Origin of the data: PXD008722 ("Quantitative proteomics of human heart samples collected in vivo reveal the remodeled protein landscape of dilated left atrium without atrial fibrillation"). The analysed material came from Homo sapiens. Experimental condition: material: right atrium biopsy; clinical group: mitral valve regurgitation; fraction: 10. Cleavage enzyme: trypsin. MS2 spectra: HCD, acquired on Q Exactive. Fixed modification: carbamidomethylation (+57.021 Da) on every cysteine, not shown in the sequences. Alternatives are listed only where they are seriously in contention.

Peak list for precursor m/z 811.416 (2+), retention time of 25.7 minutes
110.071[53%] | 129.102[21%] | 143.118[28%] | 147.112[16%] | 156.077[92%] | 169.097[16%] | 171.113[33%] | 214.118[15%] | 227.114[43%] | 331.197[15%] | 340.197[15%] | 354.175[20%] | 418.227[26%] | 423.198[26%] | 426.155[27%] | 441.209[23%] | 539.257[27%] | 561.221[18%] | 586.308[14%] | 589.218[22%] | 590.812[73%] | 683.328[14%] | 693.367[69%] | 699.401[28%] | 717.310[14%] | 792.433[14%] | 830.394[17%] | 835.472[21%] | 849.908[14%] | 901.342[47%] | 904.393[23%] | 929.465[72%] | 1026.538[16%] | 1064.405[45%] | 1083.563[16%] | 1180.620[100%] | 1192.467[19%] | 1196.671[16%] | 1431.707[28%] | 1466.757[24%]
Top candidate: CGAHYKLVPQQLAH [very high, 99%]
Modified residues: only the fixed ones | Molecular formula: C72H112N22O19S | Theoretical neutral mass: 1620.8195 Da | Matched intensity: 42% | Cleavages seen: 8 of 13 | From protein: Cytochrome c oxidase subunit 5B, mitochondrial (COX5B, P10606) | Position in protein: 116-129 | Species: Homo sapiens | Residues whose order the peaks leave open: C1-H4, P9-Q11
Ions assigned:
156.077  y1
227.114  y2
340.197  y3
693.367  y6
792.433  y7
1196.671  y10
426.155  b4
589.218  b5
717.310  b6
830.394  b7
929.465  b8
1466.757  b13
561.221  a5
354.175  int. PQQ
110.071  imm H
Likely interfering peptide: AGGSPAPGPETPAISPSK (2+, m/z 810.91): y1 147.112, y3 331.197, y4 418.227, b6 441.209, y7 699.401, y10 1026.538, y11 1083.563, y12 1180.620